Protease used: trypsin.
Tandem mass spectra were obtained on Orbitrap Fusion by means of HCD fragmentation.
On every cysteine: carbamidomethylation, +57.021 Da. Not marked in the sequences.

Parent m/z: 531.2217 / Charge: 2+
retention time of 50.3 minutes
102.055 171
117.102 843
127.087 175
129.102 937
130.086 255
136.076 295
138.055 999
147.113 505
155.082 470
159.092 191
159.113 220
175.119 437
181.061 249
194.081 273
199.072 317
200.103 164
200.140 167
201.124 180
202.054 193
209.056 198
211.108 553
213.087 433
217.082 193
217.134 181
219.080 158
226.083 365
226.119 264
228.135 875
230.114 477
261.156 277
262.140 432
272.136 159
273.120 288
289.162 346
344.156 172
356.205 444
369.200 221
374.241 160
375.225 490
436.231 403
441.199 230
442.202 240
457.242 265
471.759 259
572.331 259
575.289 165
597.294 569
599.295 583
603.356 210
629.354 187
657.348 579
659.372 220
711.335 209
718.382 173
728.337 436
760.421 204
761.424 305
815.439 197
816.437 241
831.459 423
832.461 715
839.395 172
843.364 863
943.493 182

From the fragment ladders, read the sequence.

Since the precursor at m/z 531.2217 has charge 2+, its neutral mass is 1060.429 Da.

y ions read from the C-terminal end; the starting point is water plus a proton (19.018):
y1 175.119: +156.101 = R
y 289.162: +114.043 = possibly N, or G + G
y 436.231: +147.069 = F
y 599.295: +163.064 = Y
y 728.337: +129.042 = E
y 843.364: +115.027 = D
MH+ - last y ion: 218.07 = a gap consistent with A + M(+15.99), or M + S

Partial sequence: [gap 218.07]DEYF[gap 114.043]R.

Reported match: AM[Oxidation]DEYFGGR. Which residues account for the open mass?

- AM[Oxidation]: calculated 218.073, observed 218.07
- GG: calculated 114.043, observed 114.043
Whole peptide: calculated 1060.428 Da, measured 1060.429.

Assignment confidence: 99%
Peak assignments: immonium E = 102.055, immonium Y = 136.076, b2-CH4SO = 155.082, y1 = 175.119, b2 = 219.080, y3-NH3 = 272.136, y3 = 289.162, y4 = 436.231, y5 = 599.295, y6 = 728.337, y7 = 843.364